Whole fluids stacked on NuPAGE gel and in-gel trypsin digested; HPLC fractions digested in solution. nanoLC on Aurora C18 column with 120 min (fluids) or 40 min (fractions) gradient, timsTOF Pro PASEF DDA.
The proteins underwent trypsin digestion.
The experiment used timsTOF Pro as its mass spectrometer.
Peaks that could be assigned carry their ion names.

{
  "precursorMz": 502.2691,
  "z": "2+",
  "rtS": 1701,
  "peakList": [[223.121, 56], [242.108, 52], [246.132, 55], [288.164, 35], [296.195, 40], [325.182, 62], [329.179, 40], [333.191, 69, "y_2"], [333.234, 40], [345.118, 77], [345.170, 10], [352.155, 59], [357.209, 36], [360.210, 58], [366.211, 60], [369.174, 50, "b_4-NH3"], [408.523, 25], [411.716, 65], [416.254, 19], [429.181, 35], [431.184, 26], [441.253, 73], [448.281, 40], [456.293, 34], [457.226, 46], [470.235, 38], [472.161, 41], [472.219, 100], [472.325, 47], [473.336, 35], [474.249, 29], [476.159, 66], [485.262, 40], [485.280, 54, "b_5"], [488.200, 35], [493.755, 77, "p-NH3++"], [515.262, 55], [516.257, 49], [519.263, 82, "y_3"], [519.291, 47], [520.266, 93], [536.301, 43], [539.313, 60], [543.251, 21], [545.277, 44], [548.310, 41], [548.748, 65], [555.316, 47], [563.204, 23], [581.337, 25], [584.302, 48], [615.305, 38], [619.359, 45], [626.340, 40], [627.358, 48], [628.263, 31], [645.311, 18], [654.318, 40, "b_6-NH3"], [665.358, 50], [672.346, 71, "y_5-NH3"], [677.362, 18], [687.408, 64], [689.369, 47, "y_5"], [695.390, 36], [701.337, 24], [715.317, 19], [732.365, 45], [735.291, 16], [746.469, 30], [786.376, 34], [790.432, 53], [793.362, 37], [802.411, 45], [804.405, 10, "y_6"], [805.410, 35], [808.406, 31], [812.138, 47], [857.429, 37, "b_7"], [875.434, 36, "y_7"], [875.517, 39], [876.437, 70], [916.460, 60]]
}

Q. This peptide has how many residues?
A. Residues: 8.

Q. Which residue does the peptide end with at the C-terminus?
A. Lysine, written K.

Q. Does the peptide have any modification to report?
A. No, there is none to report.

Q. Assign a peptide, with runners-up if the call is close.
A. KADAVWWK
Certainty: good, 95%

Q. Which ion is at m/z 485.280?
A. You are looking at b_5 at m/z 485.280, which corresponds to the first 5 residues (KADAV), charge 1+.

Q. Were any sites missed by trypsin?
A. Yes, 1; the enzyme did not cut after K1.